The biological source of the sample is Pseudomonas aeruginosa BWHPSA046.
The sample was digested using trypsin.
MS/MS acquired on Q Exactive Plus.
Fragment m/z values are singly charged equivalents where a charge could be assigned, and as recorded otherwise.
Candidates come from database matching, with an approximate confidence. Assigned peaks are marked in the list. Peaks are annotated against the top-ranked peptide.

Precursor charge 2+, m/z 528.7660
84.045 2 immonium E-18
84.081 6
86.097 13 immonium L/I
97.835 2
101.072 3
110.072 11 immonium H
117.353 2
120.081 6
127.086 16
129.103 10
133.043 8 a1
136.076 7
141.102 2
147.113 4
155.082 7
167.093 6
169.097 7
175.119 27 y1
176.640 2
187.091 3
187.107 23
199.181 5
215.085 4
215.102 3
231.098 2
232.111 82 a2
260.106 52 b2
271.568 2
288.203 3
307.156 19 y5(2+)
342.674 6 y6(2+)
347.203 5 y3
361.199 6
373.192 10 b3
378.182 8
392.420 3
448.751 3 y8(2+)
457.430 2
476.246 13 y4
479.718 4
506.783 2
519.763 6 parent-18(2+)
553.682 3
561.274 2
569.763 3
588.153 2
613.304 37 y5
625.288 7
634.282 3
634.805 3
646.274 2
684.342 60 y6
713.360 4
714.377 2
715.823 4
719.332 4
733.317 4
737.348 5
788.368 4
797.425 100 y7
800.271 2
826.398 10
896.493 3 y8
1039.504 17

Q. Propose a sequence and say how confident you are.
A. C[Carbamidomethyl]VIAHEATR (prob. 99%)

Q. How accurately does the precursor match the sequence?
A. That is an error of -0.7 ppm, since the calculated m/z is 528.7664.

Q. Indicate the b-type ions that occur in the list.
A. b2 and b3.

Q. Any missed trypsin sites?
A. Missed cleavages: none.

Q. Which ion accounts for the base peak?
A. At m/z 797.425 the ion is y7, which denotes the last 7 residues (IAHEATR), charge 1+.